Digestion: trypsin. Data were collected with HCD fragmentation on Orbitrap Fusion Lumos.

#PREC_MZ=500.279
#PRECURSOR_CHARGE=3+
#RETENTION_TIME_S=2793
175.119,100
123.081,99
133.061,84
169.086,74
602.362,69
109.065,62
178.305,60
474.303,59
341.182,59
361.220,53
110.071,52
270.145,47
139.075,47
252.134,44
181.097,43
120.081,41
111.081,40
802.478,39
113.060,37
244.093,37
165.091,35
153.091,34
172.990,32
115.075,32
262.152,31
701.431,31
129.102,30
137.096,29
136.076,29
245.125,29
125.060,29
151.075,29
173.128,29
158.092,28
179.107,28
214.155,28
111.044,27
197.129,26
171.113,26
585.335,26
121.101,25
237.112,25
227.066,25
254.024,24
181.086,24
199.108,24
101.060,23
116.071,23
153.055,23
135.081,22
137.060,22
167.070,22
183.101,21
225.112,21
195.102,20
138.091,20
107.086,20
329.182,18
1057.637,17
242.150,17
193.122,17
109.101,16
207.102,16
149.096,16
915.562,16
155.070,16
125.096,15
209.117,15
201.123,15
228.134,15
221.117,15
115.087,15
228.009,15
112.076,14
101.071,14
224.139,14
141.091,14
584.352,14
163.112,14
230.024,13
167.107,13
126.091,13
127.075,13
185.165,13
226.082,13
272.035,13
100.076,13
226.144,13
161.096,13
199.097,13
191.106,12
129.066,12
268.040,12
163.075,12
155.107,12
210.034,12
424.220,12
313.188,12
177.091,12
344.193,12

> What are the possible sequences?
1. DQPTAAITVQIVSR, 99%

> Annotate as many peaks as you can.
175.12 is y1, 262.15 is y2, 361.22 is y3, 474.30 is y4, 602.36 is y5, 701.43 is y6, 802.48 is y7, 915.56 is y8, 1057.64 is y10, 244.09 is b2, 158.09 is y1-NH3, 245.13 is y2-NH3, 344.19 is y3-NH3, 584.35 is y5-H2O, 585.34 is y5-NH3, 226.08 is b2-H2O, 227.07 is b2-NH3, 252.13 is internal PTA-H2O, 270.15 is internal PTA, 329.18 is internal TVQ, 341.18 is internal PTAA, 101.07 is immonium Q

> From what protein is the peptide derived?
Alpha-2-macroglobulin (a2m, S6DEP8), residues 467 to 480.

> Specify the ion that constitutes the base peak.
The ion y1 gives the peak at m/z 175.119; it corresponds to the last residue (R), charge 1+.

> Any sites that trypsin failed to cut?
Zero.